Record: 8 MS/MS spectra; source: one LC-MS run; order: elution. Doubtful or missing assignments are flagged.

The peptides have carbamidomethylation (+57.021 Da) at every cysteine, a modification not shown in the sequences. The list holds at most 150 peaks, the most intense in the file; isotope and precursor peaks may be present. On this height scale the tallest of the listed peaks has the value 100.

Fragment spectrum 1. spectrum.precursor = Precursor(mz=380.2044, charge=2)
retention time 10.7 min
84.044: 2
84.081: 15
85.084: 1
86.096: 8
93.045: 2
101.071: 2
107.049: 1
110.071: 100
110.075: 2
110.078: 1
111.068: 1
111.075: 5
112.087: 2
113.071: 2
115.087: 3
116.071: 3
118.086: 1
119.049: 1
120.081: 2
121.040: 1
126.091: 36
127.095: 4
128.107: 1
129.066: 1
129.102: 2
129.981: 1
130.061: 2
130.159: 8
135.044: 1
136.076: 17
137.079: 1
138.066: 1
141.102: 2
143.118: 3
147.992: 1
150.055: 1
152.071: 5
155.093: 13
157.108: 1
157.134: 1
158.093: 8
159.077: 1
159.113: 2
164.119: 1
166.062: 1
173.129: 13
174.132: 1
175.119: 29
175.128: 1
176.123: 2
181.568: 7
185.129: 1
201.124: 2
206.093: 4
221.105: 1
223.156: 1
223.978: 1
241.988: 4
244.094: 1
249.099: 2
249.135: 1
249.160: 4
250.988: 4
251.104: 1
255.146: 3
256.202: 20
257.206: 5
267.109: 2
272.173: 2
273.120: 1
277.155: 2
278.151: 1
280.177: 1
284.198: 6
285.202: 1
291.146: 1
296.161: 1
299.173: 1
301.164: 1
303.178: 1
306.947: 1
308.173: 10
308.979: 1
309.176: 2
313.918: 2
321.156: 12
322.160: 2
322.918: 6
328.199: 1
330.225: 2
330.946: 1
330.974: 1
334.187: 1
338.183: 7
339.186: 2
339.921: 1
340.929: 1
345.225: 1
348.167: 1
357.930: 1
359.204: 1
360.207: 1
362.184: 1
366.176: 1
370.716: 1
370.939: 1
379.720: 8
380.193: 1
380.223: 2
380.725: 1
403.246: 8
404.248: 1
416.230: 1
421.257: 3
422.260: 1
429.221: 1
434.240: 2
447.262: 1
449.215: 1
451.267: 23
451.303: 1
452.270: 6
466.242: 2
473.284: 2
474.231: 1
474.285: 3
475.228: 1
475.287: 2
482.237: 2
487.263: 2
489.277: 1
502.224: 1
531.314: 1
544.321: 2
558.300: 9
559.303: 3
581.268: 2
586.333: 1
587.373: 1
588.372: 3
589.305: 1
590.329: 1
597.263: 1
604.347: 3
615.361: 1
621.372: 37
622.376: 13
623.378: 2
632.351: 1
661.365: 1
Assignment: no peptide assigned

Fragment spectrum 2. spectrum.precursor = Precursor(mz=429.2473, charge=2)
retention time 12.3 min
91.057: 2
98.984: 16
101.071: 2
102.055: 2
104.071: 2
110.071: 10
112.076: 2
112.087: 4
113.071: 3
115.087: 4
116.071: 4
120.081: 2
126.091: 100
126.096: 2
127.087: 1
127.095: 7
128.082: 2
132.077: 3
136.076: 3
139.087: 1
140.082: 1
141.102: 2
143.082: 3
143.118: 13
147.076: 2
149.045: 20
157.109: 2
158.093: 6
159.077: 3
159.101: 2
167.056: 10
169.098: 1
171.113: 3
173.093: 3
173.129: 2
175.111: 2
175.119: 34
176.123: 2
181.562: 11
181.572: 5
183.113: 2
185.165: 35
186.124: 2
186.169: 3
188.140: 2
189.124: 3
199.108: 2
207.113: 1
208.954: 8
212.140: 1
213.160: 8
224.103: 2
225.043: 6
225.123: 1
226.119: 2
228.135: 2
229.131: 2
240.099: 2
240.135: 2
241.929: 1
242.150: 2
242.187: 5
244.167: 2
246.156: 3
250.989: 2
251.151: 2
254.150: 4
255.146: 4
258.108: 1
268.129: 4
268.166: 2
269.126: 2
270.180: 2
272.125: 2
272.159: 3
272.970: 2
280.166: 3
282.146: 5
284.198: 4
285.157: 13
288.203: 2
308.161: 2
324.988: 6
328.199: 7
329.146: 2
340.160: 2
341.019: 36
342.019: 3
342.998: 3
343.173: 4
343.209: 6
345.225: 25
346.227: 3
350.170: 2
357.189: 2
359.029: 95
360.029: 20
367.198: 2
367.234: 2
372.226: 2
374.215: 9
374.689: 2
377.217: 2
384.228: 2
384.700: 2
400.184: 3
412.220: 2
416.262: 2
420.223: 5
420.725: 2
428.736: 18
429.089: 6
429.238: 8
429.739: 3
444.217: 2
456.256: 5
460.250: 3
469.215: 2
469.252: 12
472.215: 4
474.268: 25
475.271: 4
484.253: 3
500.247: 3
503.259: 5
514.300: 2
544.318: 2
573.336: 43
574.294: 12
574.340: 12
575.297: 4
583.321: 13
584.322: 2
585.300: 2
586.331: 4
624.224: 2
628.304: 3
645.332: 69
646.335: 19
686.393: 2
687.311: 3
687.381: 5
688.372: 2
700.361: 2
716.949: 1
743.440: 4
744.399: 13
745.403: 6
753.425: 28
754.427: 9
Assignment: IVAAEQAR (confidence 98%)
Calculated monoisotopic mass: 856.4767 Da
Matched intensity: 24%
Backbone bonds with an ion: 7 of 7
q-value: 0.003
Fragment assignments: 101.071: immonium Q, 102.055: immonium E, 112.087: immonium R-NH3, 157.109: y(1)-H2O, 158.093: y(1)-NH3, 175.119: y(1), 176.123: y(1) M+1, 185.165: a(2), 186.169: a(2) M+1, 213.160: b(2), 229.131: y(2)-NH3, 242.150: VAA internal, 246.156: y(2), 272.125: AAE internal, 284.198: b(3), 329.146: AEQ internal, 357.189: y(3)-NH3, 374.215: y(3), 400.184: AAEQ internal, 503.259: y(4), 574.294: y(5), 575.297: y(5) M+1, 628.304: y(6)-NH3, 645.332: y(6), 646.335: y(6) M+1, 744.399: y(7), 745.403: y(7) M+1

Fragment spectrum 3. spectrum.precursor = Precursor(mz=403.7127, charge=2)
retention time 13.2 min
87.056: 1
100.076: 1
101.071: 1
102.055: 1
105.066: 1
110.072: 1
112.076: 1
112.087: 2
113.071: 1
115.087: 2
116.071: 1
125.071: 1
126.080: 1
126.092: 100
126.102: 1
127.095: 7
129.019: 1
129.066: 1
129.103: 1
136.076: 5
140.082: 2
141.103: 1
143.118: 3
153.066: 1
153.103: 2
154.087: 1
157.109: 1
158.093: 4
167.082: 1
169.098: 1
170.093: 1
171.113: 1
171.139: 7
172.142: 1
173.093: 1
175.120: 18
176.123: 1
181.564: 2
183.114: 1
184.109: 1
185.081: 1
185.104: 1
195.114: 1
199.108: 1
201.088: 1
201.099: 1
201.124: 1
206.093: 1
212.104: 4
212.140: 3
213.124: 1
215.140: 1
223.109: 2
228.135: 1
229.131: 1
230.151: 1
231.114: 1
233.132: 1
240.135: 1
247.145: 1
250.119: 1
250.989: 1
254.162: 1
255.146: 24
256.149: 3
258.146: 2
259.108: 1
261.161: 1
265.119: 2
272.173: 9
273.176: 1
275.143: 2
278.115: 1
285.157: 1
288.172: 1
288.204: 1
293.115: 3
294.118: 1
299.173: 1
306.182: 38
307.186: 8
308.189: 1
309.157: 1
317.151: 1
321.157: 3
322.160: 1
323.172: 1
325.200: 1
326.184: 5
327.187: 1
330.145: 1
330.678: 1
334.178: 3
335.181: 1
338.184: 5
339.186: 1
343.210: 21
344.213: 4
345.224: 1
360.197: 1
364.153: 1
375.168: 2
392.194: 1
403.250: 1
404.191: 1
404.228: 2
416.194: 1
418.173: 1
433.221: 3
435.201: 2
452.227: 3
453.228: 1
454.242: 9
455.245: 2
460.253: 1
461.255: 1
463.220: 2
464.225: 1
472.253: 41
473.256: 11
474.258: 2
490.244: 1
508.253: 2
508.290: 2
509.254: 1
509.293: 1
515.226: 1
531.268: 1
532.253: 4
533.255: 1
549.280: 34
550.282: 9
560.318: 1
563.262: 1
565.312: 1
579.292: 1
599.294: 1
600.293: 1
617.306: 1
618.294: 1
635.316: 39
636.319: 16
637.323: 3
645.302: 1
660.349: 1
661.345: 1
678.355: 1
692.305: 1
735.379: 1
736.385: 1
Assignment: unassigned

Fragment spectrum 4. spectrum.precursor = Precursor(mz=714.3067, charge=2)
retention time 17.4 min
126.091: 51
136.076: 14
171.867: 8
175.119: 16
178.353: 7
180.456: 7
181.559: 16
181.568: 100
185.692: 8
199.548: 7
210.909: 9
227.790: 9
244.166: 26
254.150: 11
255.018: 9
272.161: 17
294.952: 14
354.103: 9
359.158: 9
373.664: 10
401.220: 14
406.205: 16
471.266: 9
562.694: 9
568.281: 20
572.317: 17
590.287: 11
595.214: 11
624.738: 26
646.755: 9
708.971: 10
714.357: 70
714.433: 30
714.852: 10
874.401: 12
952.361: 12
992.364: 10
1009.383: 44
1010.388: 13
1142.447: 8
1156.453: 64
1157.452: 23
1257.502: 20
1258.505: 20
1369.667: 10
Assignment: K[Acetyl]TFGDNSDDSGSR (confidence 95%)
Calculated monoisotopic mass: 1426.5961 Da
Matched intensity: 42%
Backbone bonds with an ion: 6 of 12
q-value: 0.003
Fragment assignments: 126.091: immonium K(ac)-NH3, 175.119: y(1), 244.166: a(2), 254.150: b(2)-H2O, 272.161: b(2), 401.220: b(3)-H2O, 406.205: y(4), 952.361: y(9), 992.364: y(10)-NH3, 1009.383: y(10), 1010.388: y(10) M+1, 1156.453: y(11), 1157.452: y(11) M+1, 1257.502: y(12), 1258.505: y(12) M+1

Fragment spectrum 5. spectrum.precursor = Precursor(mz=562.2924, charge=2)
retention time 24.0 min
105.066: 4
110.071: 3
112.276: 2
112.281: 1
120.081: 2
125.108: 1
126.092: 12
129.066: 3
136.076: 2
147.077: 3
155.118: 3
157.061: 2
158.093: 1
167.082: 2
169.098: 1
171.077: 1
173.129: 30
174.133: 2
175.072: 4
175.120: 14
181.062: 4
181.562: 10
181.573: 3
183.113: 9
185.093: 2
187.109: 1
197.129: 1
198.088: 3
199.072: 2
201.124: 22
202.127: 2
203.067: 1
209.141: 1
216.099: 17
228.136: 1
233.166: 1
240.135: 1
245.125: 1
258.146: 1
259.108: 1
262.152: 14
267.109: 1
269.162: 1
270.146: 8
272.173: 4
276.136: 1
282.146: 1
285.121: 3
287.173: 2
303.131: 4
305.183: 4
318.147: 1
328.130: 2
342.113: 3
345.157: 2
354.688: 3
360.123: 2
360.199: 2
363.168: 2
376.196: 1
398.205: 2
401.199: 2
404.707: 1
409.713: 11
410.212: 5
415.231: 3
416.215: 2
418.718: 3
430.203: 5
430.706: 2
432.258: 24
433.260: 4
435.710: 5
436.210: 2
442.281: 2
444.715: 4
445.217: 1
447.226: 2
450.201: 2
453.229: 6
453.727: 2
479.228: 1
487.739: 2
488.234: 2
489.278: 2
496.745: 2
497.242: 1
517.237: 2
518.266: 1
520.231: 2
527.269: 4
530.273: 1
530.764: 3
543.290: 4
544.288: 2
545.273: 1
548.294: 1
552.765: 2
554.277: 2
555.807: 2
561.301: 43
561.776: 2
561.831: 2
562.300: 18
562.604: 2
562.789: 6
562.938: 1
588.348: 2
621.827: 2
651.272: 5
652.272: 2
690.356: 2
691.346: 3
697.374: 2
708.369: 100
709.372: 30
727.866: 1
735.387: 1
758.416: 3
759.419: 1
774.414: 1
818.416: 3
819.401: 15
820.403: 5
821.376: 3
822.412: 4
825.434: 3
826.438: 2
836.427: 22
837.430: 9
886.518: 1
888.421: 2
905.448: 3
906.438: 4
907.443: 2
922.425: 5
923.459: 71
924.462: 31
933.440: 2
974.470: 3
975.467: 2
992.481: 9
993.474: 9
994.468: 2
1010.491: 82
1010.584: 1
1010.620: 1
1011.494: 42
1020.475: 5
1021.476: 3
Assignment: ISSQFEK[Acetyl]SR (confidence 98%)
Calculated monoisotopic mass: 1122.5669 Da
Matched intensity: 71%
Backbone bonds with an ion: 7 of 8
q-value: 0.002
Fragment assignments: 120.081: immonium F, 126.092: immonium K(ac)-NH3, 147.077: SS-CO internal, 157.061: SS-H2O internal, 158.093: y(1)-NH3, 173.129: a(2), 174.133: a(2) M+1, 175.072: SS internal, 175.120: y(1), 183.113: b(2)-H2O, 198.088: SQ-H2O internal, 201.124: b(2), 202.127: b(2) M+1, 216.099: SQ internal, 240.135: K[Acetyl]S-H2O internal, 245.125: y(2)-NH3, 258.146: K[Acetyl]S internal, 262.152: y(2), 270.146: b(3)-H2O, 276.136: QF internal, 285.121: SSQ-H2O internal, 303.131: SSQ internal, 345.157: SQF-H2O internal, 354.688: y(5)++, 363.168: SQF internal, 398.205: b(4)-H2O, 409.713: y(6)-H2O++, 410.212: y(6)-H2O++ M+1, 415.231: y(3)-NH3, 416.215: b(4), 418.718: y(6)++, 432.258: y(3), 433.260: y(3) M+1, 447.226: FEK[Acetyl] internal, 450.201: SSQF internal, 453.229: y(7)-H2O++, 453.727: y(7)-H2O++ M+1, 496.745: y(8)-H2O++, 497.242: y(8)-H2O++ M+1, 543.290: y(4)-H2O, 545.273: b(5)-H2O, 690.356: y(5)-H2O, 691.346: y(5)-NH3, 708.369: y(5), 709.372: y(5) M+1, 818.416: y(6)-H2O, 819.401: y(6)-NH3, 820.403: y(6)-NH3 M+1, 836.427: y(6), 837.430: y(6) M+1, 905.448: y(7)-H2O, 906.438: y(7)-NH3, 907.443: y(7)-NH3 M+1, 923.459: y(7), 924.462: y(7) M+1, 992.481: y(8)-H2O, 1010.491: y(8), 1011.494: y(8) M+1

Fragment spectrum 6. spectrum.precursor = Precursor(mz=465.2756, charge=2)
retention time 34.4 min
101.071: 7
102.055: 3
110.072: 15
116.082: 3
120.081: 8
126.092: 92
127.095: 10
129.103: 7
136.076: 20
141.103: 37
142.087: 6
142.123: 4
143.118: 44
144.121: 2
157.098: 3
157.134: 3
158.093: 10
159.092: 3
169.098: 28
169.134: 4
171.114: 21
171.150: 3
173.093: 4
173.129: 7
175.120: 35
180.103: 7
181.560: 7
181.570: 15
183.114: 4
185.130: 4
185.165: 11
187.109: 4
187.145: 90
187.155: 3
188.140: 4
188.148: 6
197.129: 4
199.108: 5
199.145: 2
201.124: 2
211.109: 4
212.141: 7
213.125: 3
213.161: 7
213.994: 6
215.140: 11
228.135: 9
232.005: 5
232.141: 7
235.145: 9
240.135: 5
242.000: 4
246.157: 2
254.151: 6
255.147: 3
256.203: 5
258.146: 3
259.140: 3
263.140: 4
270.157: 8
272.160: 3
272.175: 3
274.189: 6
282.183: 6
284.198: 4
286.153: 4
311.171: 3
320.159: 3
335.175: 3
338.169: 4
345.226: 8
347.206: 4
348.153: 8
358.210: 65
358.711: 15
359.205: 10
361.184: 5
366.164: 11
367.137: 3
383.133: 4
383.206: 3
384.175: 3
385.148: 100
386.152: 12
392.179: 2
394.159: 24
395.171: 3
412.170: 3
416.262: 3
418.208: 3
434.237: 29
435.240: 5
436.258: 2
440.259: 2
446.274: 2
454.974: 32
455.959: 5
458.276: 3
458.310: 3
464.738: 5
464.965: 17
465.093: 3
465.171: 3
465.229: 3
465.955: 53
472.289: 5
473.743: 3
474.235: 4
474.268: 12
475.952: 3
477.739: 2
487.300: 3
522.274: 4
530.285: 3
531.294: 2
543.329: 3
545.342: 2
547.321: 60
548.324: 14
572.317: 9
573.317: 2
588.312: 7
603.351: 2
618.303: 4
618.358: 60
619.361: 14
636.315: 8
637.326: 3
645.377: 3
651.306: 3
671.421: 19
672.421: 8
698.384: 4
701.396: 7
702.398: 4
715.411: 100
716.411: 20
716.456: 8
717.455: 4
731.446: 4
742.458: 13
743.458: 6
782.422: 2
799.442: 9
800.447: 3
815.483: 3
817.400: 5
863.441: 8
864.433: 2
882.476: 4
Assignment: TIPALSATR (confidence 95%)
Calculated monoisotopic mass: 928.5342 Da
Matched intensity: 35%
Backbone bonds with an ion: 6 of 8
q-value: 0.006
Fragment assignments: 158.093: y(1)-NH3, 175.120: y(1), 187.145: a(2), 188.148: a(2) M+1, 197.129: b(2)-H2O, 215.140: b(2), 254.151: ALS-H2O internal, 259.140: y(2)-NH3, 272.160: ALS internal, 282.183: IPA internal, 284.198: a(3), 347.206: y(3), 358.210: y(7)++, 358.711: y(7)++ M+1, 434.237: y(4), 435.240: y(4) M+1, 547.321: y(5), 548.324: y(5) M+1, 618.358: y(6), 619.361: y(6) M+1, 698.384: y(7)-NH3, 715.411: y(7), 716.411: y(7) M+1

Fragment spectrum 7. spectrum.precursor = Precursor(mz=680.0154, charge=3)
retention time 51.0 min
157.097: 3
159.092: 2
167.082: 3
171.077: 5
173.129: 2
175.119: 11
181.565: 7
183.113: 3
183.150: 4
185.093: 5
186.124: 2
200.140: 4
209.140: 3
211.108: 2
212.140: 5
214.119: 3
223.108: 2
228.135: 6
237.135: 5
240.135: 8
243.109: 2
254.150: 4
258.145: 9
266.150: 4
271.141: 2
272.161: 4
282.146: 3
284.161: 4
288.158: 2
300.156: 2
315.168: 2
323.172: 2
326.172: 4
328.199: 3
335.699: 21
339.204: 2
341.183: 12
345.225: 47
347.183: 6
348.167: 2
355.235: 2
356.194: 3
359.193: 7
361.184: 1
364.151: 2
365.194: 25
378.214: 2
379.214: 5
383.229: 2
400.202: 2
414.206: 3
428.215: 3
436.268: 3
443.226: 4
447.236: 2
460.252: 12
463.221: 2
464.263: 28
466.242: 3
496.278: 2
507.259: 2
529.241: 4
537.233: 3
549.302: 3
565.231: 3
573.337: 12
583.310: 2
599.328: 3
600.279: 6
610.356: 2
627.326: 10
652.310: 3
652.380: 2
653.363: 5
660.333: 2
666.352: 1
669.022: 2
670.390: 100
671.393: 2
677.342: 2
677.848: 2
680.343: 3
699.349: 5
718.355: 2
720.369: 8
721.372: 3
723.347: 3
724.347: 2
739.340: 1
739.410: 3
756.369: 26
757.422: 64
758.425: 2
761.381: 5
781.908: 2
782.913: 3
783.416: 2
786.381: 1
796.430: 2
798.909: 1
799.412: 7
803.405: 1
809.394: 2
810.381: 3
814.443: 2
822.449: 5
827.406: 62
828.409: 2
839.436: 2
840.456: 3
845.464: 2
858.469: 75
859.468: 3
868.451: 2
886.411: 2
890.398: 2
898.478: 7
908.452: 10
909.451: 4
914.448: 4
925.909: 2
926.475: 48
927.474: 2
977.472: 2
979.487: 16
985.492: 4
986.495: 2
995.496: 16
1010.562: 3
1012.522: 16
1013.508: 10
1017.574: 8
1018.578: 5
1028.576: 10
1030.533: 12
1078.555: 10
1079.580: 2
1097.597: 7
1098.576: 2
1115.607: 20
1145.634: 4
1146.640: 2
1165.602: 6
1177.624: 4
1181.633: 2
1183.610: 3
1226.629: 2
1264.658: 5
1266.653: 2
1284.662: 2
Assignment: unknown

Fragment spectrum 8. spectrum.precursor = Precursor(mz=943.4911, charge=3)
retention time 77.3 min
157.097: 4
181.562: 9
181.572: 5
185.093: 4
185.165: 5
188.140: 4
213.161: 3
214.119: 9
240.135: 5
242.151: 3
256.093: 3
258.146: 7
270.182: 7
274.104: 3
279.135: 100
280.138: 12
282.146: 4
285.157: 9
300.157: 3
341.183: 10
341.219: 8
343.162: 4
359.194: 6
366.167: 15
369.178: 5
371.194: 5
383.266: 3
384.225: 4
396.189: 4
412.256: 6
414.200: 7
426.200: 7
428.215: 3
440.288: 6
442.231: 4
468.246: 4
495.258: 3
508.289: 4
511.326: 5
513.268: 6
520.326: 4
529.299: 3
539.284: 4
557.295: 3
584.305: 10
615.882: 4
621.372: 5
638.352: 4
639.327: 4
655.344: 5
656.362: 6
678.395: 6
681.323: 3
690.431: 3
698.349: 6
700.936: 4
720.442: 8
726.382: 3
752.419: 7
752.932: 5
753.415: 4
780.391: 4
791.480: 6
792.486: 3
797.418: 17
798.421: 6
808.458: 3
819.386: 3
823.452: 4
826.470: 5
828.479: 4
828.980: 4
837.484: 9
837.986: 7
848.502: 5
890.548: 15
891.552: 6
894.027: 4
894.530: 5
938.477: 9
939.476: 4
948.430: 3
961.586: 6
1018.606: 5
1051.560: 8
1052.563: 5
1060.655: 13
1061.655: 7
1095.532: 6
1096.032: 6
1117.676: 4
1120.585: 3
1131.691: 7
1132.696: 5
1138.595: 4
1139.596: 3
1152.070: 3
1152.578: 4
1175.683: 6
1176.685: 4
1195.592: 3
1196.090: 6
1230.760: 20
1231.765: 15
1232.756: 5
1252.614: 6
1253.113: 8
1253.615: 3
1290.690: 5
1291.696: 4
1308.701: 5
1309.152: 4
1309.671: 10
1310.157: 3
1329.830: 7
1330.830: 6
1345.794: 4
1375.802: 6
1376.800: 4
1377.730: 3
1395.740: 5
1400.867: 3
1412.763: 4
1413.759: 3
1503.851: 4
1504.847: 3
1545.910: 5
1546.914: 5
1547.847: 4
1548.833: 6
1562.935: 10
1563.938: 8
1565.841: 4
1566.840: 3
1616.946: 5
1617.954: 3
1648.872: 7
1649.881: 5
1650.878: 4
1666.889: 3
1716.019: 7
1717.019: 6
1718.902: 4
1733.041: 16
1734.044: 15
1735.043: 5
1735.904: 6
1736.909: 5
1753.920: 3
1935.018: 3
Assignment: not identified

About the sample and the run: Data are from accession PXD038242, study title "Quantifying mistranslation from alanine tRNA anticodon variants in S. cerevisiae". The sample material stems from Saccharomyces cerevisiae. The study measures how much alanine is wrongly incorporated into yeast proteins when cells express one of 57 alanine tRNAs with altered anticodons. Each strain carries a single-copy plasmid with one tRNA variant under doxycycline induction, and the proteome is analysed by LC-MS/MS to detect substitutions of the codon-specified amino acid by alanine. Experimental condition: material: cells; medium: medium lacking leucine and uracil. The proteins had been digested by trypsin. Mass spectrometer Orbitrap Eclipse, fragmentation HCD.